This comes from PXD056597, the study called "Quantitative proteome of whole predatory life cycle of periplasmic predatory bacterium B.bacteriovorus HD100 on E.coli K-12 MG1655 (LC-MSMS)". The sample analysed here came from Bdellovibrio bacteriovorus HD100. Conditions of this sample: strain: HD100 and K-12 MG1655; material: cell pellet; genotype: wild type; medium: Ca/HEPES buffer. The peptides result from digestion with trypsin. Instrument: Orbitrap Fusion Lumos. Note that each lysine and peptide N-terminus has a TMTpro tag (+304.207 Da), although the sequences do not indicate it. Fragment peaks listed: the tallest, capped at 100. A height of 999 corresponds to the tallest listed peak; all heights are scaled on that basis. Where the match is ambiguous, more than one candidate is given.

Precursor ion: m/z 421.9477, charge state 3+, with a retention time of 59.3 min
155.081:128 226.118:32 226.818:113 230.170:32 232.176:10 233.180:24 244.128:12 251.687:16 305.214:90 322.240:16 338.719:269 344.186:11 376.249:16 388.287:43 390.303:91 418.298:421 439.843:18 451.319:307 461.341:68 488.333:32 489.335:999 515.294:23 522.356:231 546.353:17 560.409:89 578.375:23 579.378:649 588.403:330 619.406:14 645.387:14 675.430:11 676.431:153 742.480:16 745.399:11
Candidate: LAVPGAK
Confidence in the match: near certain
Modifications: only the fixed ones
Matched intensity: 89%
Backbone bonds with an ion: 6 of 6
From protein: Component of the Tol biopolymer transport system (Bd2053, Q6MLF8)
Location: 658-664
Taxon: Bdellovibrio bacteriovorus
Observed mass: 1262.821 Da
Peaks accounted for: y(1) (451.32), y(2) (522.36), y(3) (579.38), y(4) (676.43), y(4)²⁺ (338.72), b(1) (418.30), b(2) (489.34), b(3) (588.40), b(5) (742.48), a(1) (390.30), a(2) (461.34), a(3) (560.41), int. PG (155.08), int. PGA (226.12), intact tag (305.21)